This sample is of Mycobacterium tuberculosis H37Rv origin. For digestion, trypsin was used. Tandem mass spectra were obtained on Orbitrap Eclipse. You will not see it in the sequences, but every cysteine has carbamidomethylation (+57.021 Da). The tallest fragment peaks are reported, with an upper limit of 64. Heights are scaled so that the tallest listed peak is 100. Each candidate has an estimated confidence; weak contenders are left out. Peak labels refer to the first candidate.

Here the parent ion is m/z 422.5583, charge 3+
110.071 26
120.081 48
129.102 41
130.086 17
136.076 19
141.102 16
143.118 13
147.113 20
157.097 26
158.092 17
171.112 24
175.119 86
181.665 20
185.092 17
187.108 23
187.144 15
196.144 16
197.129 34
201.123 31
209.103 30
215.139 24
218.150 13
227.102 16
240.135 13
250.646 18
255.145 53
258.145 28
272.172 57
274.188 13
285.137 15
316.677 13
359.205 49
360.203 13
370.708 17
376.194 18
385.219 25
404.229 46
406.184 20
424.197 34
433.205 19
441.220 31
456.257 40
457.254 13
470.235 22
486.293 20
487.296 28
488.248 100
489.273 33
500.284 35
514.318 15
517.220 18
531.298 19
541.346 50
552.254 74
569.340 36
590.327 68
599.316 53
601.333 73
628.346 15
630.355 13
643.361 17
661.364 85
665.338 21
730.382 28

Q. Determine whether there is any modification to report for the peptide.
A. No modifications to list.

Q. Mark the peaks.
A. 110.071 -> imm H, 158.092 -> y1-17, 175.119 -> y1, 209.103 -> b2, 255.145 -> y2-17, 272.172 -> y2, 359.205 -> y3, 406.184 -> b5-18, 424.197 -> b5, 457.254 -> y8^2, 470.235 -> y4-18, 488.248 -> y4, 552.254 -> b6, 601.333 -> y5, 665.338 -> b7

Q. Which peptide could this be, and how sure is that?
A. AHGSAQLLESPR (prob. 99%)